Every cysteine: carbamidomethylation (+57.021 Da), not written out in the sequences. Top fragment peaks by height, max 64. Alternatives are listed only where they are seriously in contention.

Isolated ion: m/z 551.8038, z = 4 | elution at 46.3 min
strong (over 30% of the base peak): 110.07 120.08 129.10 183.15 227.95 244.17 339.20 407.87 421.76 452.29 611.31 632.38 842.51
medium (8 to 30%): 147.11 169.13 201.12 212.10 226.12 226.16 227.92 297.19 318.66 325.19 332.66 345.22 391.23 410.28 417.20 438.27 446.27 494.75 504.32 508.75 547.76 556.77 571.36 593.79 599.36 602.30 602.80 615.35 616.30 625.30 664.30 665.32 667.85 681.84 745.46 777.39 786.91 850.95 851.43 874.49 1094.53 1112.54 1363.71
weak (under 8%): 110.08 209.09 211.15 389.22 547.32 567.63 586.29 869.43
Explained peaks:
y1	147.11
y2	244.17
y3	391.23
y4	504.32
y5	632.38
y6	745.46
y7	842.51
y7 2+	421.76
b6	664.30
b6 2+	332.66
b7	777.39
b10	1112.54
b10 2+	556.77
b11 2+	625.30
b11 3+	417.20
b12 2+	681.84
b14 2+	786.91
b15 2+	850.95
b15 3+	567.63
y1-H2O	129.10
y2-H2O	226.16
y5-NH3	615.35
b2-H2O	226.12
b10-H2O	1094.53
b10-H2O 2+	547.76
b11-H2O 2+	616.30
int LP-CO	183.15
int LP	211.15
int PIQ	339.20
int QLF	389.22
int LPIQ	452.29
int PIQLF	599.36
imm. H	110.07
imm. F	120.08
ID: DKEGPHIFTSHLPIQLFPK
How sure: 0.99
Mods: none; Elemental formula: C104H158N26O27; Monoisotopic mass: 2203.1790 Da; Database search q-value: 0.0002; Precursor neutral mass: 2203.186 Da

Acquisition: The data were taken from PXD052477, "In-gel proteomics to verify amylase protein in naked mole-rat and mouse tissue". The study's record names Mus musculus and Heterocephalus glaber. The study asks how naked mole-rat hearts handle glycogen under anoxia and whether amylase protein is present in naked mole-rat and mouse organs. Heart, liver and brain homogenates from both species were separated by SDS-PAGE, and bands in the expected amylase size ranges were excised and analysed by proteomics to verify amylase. Sample conditions: extract: in-gel tryptic digest. Digested with trypsin. The instrument in this experiment was Orbitrap Exploris 480; ions were fragmented by HCD.